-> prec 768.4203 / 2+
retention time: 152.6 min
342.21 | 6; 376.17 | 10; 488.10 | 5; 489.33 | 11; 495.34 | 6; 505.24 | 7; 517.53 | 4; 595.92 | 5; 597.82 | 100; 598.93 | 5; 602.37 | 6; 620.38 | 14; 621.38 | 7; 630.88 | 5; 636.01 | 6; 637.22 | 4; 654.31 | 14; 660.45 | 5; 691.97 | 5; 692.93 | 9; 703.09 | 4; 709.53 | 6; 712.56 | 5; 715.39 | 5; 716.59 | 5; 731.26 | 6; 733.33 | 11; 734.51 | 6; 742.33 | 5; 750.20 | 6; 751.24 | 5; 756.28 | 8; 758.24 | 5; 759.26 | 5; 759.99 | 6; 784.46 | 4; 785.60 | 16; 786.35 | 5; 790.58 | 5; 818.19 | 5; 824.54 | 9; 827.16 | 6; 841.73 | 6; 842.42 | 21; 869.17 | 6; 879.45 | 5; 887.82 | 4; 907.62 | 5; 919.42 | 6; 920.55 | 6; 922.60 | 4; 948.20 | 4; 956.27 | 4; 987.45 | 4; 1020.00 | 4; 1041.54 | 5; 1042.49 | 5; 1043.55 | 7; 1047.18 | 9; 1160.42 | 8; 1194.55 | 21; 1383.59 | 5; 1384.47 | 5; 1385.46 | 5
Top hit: DILPC[+57.0215]LDGYLK[+229.1629] (confidence 99%)
PTMs: carbamidomethylation on C5 and a TMT 6/10/11-plex tag on K11 | Formula: C67[13C]4H115N14[15N]O20S | Calculated mass: 1534.8268 Da | Share of listed intensity explained: 39% | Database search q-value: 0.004 | From protein: DNA-dependent protein kinase catalytic subunit (PRKDC, P78527) | Residues: 791-801 | Residues whose order the peaks leave open: D1-I2, P4-L6, G8-Y9
Fragment annotation: 376.17 = y1, 489.33 = y2, 709.53 = y4, 824.54 = y5, 1194.55 = y8, 597.82 = y8^2, 654.31 = y9^2, 342.21 = b3, 827.16 = b7, 1047.18 = b9, 1160.42 = b10, 919.42 = y6-H2O

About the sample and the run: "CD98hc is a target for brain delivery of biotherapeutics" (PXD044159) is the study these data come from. Sample: Homo sapiens. Enzyme: trypsin. Instrument: Orbitrap Fusion, CID. Fragments were measured at unit resolution, so match them within 0.5 m/z.